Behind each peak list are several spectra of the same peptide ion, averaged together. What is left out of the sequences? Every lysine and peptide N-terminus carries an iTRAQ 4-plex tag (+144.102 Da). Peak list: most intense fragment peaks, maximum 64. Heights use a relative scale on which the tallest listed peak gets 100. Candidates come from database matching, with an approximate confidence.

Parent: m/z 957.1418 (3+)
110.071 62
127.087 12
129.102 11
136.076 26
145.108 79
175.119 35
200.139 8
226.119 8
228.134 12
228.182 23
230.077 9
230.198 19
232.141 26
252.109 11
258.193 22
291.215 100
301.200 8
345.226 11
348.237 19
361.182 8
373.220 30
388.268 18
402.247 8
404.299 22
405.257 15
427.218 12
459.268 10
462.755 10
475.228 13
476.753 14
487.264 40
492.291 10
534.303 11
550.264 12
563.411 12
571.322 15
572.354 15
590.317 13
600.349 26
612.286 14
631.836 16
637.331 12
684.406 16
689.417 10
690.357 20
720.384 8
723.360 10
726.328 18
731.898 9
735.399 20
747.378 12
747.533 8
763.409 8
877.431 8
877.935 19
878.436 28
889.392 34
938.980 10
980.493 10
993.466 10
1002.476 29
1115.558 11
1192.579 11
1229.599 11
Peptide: IDNLYDDKNNFNIIYNHNEGR 0.99
PTMs: only the fixed ones
Elemental formula: C120[13C]6H189N35[15N]2O40
Calculated mass: 2868.4035 Da
Share of listed intensity explained: 58%
Bonds covered: 19 of 20
Residues whose order the peaks leave open: K8-N9
Fragment assignments: 175.119 = y1, 232.141 = y2, 361.182 = y3, 475.228 = y4, 612.286 = y5, 726.328 = y6, 889.392 = y7, 1002.476 = y8, 1115.558 = y9, 1229.599 = y10, 938.980 = y14^2, 258.193 = b1, 373.220 = b2, 487.264 = b3, 600.349 = b4, 763.409 = b5, 878.436 = b6, 993.466 = b7, 690.357 = b9^2, 747.378 = b10^2, 877.935 = b12^2, 230.198 = a1, 345.226 = a2, 459.268 = a3, 572.354 = a4, 200.139 = int NL-CO, 228.134 = int NL, 230.077 = int DN, 252.109 = int NH, 110.071 = H immonium, 136.076 = Y immonium, 145.108 = tag ion

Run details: The specimen is from Plasmodium falciparum. Precursor fragmentation: HCD.